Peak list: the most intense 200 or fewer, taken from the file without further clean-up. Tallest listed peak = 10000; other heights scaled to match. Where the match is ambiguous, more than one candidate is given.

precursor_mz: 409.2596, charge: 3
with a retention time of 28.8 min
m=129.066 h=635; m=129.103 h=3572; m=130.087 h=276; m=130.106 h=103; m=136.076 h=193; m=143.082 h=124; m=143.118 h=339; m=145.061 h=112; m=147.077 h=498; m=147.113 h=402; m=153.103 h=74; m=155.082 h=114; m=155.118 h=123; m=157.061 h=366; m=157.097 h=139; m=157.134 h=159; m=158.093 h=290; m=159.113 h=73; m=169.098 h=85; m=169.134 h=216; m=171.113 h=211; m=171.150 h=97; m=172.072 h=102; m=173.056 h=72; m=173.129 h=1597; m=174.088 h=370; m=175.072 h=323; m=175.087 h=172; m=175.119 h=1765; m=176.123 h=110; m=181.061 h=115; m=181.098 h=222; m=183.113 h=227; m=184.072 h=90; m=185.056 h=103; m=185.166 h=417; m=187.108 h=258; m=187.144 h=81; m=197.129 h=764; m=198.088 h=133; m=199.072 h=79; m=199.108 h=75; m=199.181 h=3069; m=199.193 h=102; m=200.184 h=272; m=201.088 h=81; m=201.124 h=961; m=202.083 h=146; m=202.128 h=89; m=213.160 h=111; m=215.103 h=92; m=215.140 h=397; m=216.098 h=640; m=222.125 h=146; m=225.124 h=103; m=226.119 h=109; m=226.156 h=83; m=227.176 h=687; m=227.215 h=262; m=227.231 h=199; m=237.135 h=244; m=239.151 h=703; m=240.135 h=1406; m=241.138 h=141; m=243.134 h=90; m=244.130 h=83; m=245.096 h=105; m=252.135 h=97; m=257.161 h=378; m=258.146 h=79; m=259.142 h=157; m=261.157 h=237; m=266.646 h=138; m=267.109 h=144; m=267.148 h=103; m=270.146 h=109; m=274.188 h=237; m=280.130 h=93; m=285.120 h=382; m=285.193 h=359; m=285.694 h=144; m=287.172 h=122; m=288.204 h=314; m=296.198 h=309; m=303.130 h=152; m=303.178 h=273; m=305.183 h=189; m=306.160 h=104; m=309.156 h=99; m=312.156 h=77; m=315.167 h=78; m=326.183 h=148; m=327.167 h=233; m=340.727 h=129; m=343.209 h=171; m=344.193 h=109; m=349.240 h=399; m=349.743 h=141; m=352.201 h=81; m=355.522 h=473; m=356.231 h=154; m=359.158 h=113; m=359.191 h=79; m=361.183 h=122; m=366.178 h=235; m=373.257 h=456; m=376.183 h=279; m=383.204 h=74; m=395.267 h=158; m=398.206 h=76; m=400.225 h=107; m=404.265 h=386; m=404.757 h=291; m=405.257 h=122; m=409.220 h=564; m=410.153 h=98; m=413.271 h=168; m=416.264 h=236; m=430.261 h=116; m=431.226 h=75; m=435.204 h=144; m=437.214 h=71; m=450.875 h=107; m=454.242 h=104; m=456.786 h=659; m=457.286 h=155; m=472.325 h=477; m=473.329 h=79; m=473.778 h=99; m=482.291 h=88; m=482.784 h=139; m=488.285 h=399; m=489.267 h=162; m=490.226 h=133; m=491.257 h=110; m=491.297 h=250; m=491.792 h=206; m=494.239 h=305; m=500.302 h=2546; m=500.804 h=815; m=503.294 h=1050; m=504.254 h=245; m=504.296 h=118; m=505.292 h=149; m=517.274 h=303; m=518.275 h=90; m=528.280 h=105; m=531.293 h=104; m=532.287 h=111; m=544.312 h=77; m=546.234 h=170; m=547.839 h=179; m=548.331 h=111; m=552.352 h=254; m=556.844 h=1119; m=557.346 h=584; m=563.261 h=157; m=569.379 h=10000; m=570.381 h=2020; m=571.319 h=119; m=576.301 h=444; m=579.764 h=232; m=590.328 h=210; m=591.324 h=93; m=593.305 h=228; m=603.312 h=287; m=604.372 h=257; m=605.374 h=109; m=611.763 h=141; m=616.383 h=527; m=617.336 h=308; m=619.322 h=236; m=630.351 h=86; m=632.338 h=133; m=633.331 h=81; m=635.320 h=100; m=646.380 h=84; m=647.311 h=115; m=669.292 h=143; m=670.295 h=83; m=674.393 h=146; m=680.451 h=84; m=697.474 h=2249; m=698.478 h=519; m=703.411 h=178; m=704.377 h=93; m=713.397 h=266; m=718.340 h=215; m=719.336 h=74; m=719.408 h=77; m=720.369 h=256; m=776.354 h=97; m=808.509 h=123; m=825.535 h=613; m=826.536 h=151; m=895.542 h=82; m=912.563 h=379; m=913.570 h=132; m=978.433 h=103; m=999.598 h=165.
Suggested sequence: ILSSQKPVVVR 99%
Formula: C55H100N16O15 | Monoisotopic mass: 1224.7554 Da | Share of listed intensity explained: 58% | Bond coverage: 10 of 10 | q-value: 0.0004 | Source protein: Large ribosomal subunit protein eL28 (rpl28, A0A286YBP4) | Stretches of unproven order: none
Annotation: int SS-CO (147.077); int SS-H2O (157.061); y1-NH3 (158.093); int PV-CO (169.134); int LS-CO (173.129); int SS (175.072); y1 (175.119); y1+i (176.123); int LS-H2O (183.113); int PV (197.129); int SQ-H2O (198.088); a2 (199.181); a2+i (200.184); int LS (201.124); int LS+i (202.128); int SQ (216.098); int KP (226.156); b2 (227.176); y2-NH3 (257.161); y2 (274.188); int SSQ-H2O (285.120); y5^2 (285.193); y5^2+i (285.694); b3-H2O (296.198); int SSQ (303.130); int SQK-H2O (326.183); y6-NH3^2 (340.727); int SQK (344.193); y6^2 (349.240); y6^2+i (349.743); y3-NH3 (356.231); y3 (373.257); int PVVV (395.267); y7-NH3^2 (404.757); y7-NH3^2+i (405.257); y7^2 (413.271); int SSQK (431.226); y8^2 (456.786); y8^2+i (457.286); y4 (472.325); y4+i (473.329); y9-H2O^2 (491.297); y9-NH3^2 (491.792); y9^2 (500.302); y9^2+i (500.804); y10-H2O^2 (547.839); y10-NH3^2 (548.331); y5-NH3 (552.352); y10^2 (556.844); y10^2+i (557.346); y5 (569.379); y5+i (570.381); y6-NH3 (680.451); y6 (697.474); y6+i (698.478); y7-NH3 (808.509); y7 (825.535); y7+i (826.536); y8-NH3 (895.542); y8 (912.563); y8+i (913.570); y9 (999.598)

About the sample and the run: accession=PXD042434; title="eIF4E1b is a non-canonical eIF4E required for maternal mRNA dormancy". Taxon: Danio rerio. Protease for the digest: trypsin. The technique used to fragment the peptides was HCD.